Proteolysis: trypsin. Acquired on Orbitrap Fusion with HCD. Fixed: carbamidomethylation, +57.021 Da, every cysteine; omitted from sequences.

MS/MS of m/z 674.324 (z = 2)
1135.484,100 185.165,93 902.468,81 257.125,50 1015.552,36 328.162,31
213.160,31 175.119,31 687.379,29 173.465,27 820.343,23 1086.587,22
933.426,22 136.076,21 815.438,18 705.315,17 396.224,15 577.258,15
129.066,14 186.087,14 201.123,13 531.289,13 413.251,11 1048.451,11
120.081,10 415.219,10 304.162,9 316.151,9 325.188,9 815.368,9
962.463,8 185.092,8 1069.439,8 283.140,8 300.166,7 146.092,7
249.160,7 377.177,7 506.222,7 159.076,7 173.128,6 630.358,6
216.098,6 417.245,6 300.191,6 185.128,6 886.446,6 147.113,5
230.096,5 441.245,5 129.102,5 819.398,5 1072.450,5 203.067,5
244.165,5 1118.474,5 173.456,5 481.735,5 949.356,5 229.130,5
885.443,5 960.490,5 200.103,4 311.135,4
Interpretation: VISDLDQAESDR
Conf.: secure, 99%
Also possible: none
Modifications: none; Molecular formula: C54H90N16O24; Share of listed intensity explained: 38%; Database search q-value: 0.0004; Neutral mass: 1346.633 Da
Peak labels:
* 175.119 = y1
* 185.165 = a2
* 213.160 = b2
* 300.191 = b3
* 316.151 = internal ISD
* 377.177 = y3
* 415.219 = b4
* 506.222 = y4
* 577.258 = y5
* 705.315 = y6
* 820.343 = y7
* 933.426 = y8
* 1048.451 = y9
* 1135.484 = y10